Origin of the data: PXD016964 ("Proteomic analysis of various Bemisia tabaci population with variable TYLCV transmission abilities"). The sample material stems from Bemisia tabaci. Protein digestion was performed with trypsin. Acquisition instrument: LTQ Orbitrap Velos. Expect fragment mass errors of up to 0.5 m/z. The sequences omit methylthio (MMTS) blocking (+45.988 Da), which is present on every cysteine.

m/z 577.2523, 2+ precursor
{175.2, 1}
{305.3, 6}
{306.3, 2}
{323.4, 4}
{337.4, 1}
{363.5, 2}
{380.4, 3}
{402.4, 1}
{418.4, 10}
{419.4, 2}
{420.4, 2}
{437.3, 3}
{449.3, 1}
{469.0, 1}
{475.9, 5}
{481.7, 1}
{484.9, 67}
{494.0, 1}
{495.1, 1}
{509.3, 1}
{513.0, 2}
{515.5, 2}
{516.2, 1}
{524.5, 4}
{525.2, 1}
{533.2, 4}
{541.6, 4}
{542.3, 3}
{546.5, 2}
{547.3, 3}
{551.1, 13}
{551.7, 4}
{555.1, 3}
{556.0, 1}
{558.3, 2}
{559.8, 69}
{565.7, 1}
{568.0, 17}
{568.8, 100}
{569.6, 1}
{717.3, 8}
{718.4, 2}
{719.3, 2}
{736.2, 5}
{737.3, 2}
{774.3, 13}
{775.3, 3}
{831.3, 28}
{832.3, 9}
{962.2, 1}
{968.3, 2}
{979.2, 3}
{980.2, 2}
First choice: ANHGGPSDQDR
Probability correct: 99%
Modifications: none
Calculated mass: 1152.4908 Da
Share of listed intensity explained: 40%
Protein match: Superoxide dismutase [Cu-Zn] (BEMITA_LOCUS12820, A0A9P0ALV4)
Residues: 93-103
Observed mass: 1152.490 Da
Peak assignments:
ion	m/z
y3	418.4
y3 isotope	419.4
b5	437.3
y9++	484.9
y4	533.2
p-H2O++	568.0
y6	717.3
b8	736.2
b8 isotope	737.3
y7	774.3
y7 isotope	775.3
y8	831.3
y8 isotope	832.3
b10	979.2
b10 isotope	980.2